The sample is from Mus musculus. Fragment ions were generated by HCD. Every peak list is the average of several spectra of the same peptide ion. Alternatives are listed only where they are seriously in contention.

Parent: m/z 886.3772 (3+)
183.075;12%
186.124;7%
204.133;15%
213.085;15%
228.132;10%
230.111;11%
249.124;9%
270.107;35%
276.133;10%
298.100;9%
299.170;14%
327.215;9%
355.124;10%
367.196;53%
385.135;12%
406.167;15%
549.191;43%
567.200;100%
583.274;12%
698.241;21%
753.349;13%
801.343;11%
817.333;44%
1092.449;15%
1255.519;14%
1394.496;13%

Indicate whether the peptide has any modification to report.
Yes, the peptide is modified: cyclisation to pyroglutamate on Q1 and oxidation on M18.

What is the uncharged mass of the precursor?
It comes to 2656.110 Da, via (m/z − 1.00728) × 3.

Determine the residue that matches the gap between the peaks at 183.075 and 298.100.
The gap comes to 115.025. The residue that fits is aspartate (D), residue mass 115.027.

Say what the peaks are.
204.133  y2
367.196  y3
583.274  y5
817.333  y7
1092.449  y9
1255.519  y10
183.075  b2
298.100  b3
355.124  b4
567.200  b6
698.241  b7
186.124  y2-H2O
549.191  b6-H2O
270.107  a3
213.085  int(PD)
230.111  int(TQ)
249.124  int(FT)
276.133  int(FQ)
385.135  int(DGPD)

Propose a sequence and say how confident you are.
Q[-17.0265]ADGPDMQSLFTQYFQSM[+15.9949]TDYGK
ID confidence: 99%

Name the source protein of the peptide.
Apolipoprotein A-II (Apoa2, P09813), residues 24 to 46.

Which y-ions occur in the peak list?
y2, y3, y5, y7, y9 and y10.

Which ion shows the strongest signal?
Peak at m/z 567.200, assigned b6: the first 6 residues (QADGPD), charge 1+.